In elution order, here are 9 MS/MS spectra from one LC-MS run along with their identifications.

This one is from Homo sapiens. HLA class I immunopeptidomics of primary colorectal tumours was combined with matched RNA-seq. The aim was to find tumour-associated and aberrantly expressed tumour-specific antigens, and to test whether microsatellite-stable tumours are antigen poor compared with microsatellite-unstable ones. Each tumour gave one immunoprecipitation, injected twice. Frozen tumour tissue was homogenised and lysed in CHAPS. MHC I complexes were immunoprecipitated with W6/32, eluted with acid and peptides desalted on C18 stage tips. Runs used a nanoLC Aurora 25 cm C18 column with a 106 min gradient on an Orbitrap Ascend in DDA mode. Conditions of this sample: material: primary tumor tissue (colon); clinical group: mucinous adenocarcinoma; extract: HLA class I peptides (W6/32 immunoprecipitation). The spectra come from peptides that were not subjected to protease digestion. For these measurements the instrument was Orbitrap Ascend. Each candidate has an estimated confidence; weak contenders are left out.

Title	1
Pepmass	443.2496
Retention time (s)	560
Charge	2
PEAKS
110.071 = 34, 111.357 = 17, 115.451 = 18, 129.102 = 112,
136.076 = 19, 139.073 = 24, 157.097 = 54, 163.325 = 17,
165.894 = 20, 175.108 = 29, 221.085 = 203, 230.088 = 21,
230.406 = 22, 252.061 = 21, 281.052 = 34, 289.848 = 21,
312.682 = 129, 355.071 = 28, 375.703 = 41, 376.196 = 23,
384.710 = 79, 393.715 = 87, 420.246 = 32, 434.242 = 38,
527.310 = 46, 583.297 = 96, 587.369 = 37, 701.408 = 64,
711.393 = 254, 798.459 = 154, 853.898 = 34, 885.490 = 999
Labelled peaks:
* 157.097 = a2
* 175.108 = y2
* 375.703 = b8-H2O²⁺
* 376.196 = b8-NH3²⁺
* 384.710 = b8²⁺
* 434.242 = parent-H2O²⁺
* 583.297 = b6
* 587.369 = y6
* 701.408 = y7
* 711.393 = b7
* 798.459 = y8
* 885.490 = parent
Assignment: SPNRAGKGV (near certain, 99%)

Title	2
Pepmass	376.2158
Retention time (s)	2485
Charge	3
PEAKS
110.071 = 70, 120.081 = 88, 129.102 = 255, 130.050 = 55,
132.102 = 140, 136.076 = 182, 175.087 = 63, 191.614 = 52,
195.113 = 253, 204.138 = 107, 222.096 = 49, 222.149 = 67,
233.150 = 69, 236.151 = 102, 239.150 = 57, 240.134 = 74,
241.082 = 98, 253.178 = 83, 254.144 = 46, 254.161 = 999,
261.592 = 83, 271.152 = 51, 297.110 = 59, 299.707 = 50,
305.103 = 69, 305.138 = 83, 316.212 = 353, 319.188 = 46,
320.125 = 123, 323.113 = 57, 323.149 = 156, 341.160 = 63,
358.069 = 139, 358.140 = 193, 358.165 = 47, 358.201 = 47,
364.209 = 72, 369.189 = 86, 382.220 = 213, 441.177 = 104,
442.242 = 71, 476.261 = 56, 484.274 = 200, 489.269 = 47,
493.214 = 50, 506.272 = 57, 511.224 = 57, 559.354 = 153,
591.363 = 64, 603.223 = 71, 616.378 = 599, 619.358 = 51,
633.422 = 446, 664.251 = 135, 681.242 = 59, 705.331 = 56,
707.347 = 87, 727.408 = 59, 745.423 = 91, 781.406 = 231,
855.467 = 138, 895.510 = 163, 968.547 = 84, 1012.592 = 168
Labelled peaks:
* 132.102 = y1
* 191.614 = b3²⁺
* 233.150 = y2
* 236.151 = b2-H2O
* 254.161 = b2
* 271.152 = int(GGR)
* 364.209 = b3-H2O
* 382.220 = b3
* 489.269 = b9-H2O²⁺
* 559.354 = y5
* 616.378 = y6
* 727.408 = y7-H2O
* 745.423 = y7
* 781.406 = b7
* 855.467 = y8-H2O
Assignment: RPQEGGRITL (near certain, 99%)

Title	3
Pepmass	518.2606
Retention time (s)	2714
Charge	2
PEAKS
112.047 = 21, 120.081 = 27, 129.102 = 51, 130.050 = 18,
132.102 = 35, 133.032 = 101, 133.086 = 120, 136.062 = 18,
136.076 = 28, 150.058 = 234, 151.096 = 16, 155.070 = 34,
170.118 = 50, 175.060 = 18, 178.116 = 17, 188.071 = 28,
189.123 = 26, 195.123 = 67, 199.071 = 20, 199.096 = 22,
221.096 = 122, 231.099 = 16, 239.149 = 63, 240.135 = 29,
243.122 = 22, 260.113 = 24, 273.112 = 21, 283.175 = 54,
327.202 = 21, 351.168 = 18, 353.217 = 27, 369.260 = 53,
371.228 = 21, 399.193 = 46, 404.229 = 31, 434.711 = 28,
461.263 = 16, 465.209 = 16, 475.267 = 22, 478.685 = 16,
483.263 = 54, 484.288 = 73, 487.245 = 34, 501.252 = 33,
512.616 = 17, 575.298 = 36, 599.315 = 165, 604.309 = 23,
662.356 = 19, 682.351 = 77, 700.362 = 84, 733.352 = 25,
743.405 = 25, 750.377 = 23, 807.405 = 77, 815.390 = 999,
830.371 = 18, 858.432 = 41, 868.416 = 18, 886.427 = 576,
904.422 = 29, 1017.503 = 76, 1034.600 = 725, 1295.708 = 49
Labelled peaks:
* 120.081 = imm(F)
* 132.102 = y1
* 189.123 = y2
* 239.149 = b2-H2O
* 240.135 = b2-NH3
* 404.229 = b3
* 475.267 = b4
* 604.309 = b5
* 733.352 = b6
* 830.371 = b7-NH3
* 904.422 = b8
Assignment: KQFAEENGL (very likely, 90%)

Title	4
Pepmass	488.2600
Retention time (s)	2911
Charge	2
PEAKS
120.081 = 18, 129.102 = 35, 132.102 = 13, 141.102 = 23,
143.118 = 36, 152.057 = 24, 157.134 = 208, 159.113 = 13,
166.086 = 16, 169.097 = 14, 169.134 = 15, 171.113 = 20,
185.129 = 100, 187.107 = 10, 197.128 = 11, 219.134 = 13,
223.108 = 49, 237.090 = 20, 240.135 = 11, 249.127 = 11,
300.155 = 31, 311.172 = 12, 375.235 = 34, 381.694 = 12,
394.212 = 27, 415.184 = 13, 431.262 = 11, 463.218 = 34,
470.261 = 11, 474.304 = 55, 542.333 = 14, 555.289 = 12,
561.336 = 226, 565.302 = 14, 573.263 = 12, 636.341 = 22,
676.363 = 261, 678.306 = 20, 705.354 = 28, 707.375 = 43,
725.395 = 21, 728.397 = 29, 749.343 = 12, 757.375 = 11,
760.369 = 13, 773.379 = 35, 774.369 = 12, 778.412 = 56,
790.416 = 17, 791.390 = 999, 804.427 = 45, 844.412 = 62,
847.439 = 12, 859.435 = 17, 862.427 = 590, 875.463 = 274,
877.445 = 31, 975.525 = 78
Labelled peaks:
* 132.102 = y1
* 157.134 = a2
* 159.113 = int(SV-CO)
* 169.097 = int(SV-H2O)
* 185.129 = b2
* 187.107 = int(SV)
* 219.134 = y2
* 300.155 = b3
* 375.235 = y3
* 415.184 = b4
* 474.304 = y4
* 561.336 = y5
* 676.363 = y6
* 773.379 = y7-H2O
* 774.369 = y7-NH3
* 791.390 = y7
* 844.412 = b8
* 862.427 = y8
Assignment: LADDSVRSL (near certain, 99%)

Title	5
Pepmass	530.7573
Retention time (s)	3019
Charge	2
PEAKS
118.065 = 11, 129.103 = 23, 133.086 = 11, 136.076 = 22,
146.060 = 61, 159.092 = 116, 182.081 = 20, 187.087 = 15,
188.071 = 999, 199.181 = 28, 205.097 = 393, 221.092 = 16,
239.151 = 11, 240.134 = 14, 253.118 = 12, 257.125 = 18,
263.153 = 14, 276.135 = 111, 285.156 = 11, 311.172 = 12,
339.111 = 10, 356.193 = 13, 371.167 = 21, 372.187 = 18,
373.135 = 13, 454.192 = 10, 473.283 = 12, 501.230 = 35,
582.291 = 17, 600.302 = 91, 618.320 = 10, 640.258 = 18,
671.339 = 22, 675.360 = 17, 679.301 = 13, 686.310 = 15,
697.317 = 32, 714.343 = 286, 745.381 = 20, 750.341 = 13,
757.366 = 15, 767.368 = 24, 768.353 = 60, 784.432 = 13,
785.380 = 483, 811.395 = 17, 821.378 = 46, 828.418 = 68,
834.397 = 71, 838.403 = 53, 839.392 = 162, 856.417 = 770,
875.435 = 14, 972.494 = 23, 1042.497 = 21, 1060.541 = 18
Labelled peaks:
* 159.092 = imm(W)
* 187.087 = y1-H2O
* 205.097 = y1
* 239.151 = b2-H2O
* 240.134 = b2-NH3
* 257.125 = int(NAA)
* 276.135 = y2
* 285.156 = int(VNA)
* 356.193 = int(VNAA)
* 372.187 = b3
* 373.135 = int(QDE)
* 501.230 = b4
* 582.291 = b5-H2O
* 600.302 = b5
* 697.317 = b6-NH3
* 714.343 = b6
* 767.368 = b7-H2O
* 768.353 = b7-NH3
* 785.380 = b7
* 828.418 = a8
* 838.403 = b8-H2O
* 839.392 = b8-NH3
* 856.417 = b8
Assignment: KQDEVNAAW (near certain, 99%)

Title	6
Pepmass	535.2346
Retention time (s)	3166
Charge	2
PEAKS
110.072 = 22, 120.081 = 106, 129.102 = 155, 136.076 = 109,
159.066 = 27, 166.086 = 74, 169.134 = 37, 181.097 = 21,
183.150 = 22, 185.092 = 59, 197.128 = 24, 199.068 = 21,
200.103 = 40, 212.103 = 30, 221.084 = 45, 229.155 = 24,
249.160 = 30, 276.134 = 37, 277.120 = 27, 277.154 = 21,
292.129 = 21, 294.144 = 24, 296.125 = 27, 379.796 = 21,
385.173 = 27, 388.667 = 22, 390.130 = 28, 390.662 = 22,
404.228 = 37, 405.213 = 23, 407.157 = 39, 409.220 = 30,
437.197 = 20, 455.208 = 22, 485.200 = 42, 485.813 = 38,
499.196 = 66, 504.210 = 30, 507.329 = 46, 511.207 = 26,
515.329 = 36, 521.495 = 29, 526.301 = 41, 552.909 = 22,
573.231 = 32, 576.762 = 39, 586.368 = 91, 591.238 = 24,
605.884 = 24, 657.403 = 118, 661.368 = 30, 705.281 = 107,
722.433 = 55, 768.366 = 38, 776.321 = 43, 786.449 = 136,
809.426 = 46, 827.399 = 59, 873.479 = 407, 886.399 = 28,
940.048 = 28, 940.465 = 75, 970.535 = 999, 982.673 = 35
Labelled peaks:
* 120.081 = imm(F)
* 136.076 = imm(Y)
* 166.086 = y1
* 276.134 = y2-H2O
* 277.120 = y2-NH3
* 292.129 = b2
* 294.144 = y2
* 390.130 = b3-NH3
* 407.157 = b3
* 504.210 = b4
* 573.231 = b5-H2O
* 591.238 = b5
* 705.281 = b6
* 776.321 = b7
Assignment: YQDPSNAQF (near certain, 99%)
Another precursor seems to contribute: VPSEAAVRQL, 2+, precursor 535.30. Ions: b2 197.128, y4 515.329, y5 586.368, y6 657.403, y7 786.449, y8 873.479, y9 970.535

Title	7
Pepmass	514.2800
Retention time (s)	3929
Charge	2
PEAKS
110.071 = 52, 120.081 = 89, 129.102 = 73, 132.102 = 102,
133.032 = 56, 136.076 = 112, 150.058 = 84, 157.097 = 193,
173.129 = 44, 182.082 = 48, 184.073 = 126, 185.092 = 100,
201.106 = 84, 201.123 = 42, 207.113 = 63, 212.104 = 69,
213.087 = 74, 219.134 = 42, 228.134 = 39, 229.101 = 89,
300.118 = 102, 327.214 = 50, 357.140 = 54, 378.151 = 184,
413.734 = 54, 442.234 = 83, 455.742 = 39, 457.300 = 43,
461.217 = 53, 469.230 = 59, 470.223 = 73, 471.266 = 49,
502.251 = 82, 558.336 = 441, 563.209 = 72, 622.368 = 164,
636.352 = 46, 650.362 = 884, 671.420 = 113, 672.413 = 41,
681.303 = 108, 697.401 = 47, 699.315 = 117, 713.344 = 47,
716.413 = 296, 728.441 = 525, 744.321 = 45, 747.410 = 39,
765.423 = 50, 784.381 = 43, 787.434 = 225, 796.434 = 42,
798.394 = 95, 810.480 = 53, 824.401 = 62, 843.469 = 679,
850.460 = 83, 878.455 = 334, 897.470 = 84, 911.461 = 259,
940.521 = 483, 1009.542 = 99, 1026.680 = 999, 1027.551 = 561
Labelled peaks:
* 157.097 = a2
* 185.092 = b2
* 228.134 = int(GLG)
* 300.118 = b3
* 327.214 = int(LGR)
* 357.140 = b4
* 455.742 = b9²⁺
* 470.223 = b5
* 558.336 = y5
* 671.420 = y6
* 728.441 = y7
* 796.434 = b8
* 843.469 = y8
* 940.521 = y9
* 1027.551 = parent
Assignment: SPDGLGRLNV (near certain, 99%)

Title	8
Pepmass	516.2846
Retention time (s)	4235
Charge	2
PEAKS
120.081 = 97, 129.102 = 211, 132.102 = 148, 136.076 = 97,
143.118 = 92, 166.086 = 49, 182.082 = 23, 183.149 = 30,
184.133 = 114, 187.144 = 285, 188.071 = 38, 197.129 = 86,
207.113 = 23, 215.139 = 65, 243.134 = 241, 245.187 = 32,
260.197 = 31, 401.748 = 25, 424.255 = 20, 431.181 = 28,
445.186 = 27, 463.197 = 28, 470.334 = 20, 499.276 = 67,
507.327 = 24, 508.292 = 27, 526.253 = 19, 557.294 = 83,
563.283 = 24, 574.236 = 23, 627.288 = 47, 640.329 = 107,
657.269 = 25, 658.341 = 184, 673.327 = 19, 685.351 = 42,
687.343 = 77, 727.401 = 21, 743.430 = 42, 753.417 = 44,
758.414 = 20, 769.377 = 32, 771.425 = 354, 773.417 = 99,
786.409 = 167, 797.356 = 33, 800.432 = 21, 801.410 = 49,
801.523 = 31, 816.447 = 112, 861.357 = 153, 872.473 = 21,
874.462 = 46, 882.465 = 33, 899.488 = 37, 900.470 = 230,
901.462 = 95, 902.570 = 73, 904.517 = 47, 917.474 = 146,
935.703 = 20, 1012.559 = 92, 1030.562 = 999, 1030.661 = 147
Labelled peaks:
* 132.102 = y1
* 243.134 = y2-H2O
* 424.255 = b4-H2O
* 431.181 = int(VDDT)
* 557.294 = b5
* 640.329 = b6-H2O
* 658.341 = b6
* 743.430 = a7
* 753.417 = b7-H2O
* 771.425 = b7
* 872.473 = a8
* 882.465 = b8-H2O
* 900.470 = b8
Assignment: KVVDDTLEL (near certain, 99%)

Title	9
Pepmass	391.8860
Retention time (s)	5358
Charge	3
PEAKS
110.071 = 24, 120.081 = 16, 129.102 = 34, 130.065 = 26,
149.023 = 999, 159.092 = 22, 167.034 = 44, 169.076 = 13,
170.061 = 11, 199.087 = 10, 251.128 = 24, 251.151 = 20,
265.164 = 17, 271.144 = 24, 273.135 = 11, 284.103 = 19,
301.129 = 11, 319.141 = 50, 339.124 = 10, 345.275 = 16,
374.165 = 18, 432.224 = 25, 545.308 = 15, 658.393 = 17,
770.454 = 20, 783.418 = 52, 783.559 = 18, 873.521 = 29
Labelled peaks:
* 110.071 = imm(H)
* 159.092 = imm(W)
* 273.135 = a2
* 284.103 = b2-NH3
* 301.129 = b2
* 319.141 = y2
* 432.224 = y3
* 545.308 = y4
* 658.393 = y5
* 873.521 = y7
Assignment: NWSKILLHY (very likely, 90%)